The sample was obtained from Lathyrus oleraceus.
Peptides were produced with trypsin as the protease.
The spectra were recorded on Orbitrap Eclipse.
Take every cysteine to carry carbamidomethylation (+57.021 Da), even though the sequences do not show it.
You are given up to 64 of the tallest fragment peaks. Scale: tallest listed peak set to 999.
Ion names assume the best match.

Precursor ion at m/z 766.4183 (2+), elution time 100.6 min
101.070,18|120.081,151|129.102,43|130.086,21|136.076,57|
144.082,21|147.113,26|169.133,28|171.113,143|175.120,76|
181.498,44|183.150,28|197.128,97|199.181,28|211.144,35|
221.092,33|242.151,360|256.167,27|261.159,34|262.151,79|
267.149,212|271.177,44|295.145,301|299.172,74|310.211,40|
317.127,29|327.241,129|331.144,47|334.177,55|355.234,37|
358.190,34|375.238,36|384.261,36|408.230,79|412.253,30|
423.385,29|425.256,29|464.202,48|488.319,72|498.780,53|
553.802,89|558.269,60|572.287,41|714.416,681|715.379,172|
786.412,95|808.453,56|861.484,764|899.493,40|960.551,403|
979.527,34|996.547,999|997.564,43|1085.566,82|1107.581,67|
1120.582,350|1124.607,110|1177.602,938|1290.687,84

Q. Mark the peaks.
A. 120.081 (Imm-F) | 171.113 (b2) | 175.120 (y1) | 242.151 (b3) | 262.151 (y2) | 299.172 (internal GALG) | 317.127 (internal GCV) | 327.241 (a4) | 331.144 (internal LGC) | 355.234 (b4) | 375.238 (y3) | 384.261 (a5) | 412.253 (b5) | 488.319 (y4) | 572.287 (b6) | 714.416 (y6) | 861.484 (y7) | 960.551 (y8) | 1120.582 (y9) | 1177.602 (y10) | 1290.687 (y11)

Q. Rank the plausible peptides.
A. LGALGCVFPELLSR, 0.99

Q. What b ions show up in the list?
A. b2, b3, b4, b5 and b6.

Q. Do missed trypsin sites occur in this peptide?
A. Missed cleavages: none.

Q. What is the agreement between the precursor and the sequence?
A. Against the calculated m/z of 766.4187, the error is -0.5 ppm.